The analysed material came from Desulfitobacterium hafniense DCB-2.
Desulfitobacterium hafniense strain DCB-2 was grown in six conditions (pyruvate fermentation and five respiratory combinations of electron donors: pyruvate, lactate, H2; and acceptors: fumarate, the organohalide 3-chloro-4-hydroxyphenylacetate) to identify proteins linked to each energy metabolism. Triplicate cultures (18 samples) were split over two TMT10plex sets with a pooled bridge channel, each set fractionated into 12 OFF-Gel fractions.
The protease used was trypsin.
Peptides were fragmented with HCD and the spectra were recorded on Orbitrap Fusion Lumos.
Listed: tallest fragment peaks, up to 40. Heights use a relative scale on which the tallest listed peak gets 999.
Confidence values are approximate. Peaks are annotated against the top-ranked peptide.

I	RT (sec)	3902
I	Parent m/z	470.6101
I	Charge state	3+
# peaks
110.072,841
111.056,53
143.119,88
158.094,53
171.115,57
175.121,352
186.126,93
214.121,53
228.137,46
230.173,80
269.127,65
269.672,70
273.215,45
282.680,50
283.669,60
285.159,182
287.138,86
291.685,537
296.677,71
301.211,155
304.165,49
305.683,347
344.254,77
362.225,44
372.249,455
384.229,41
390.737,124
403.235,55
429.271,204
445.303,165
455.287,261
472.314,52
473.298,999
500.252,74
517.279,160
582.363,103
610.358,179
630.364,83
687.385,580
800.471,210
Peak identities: y1 (175.121) | y2 (304.165) | y3 (403.235) | y4 (517.279) | y5 (630.364) | y6 (687.385) | y7 (800.471) | b1 (301.211) | b2 (372.249) | b3 (473.298) | b4 (610.358) | b4++ (305.683) | b5++ (362.225) | b6++ (390.737) | y1-NH3 (158.094) | y2-NH3 (287.138) | y4-NH3 (500.252) | b3-H2O (455.287) | b4-H2O++ (296.677) | a1 (273.215) | a2 (344.254) | a3 (445.303) | a4 (582.363) | int LG-CO (143.119) | int LG (171.115) | int NV-CO (186.126) | int NV (214.121) | int IN (228.137) | int GIN (285.159) | int GINV (384.229) | imm(H) (110.072) | whole tag (230.173)
Best candidate: [TMT6plex]-AATHLGINVER 0.99
Modified residues: a TMT 6/10/11-plex tag on the N-terminus
Error: +6.7 ppm
Backbone bonds with an ion: 10 of 10
Protein: Transport system permease protein (Dhaf_3251, B8G1L7)
Location: 237-247
Protein's organism: Desulfitobacterium hafniense
Observed mass: 1408.808 Da
Order taken from the database: none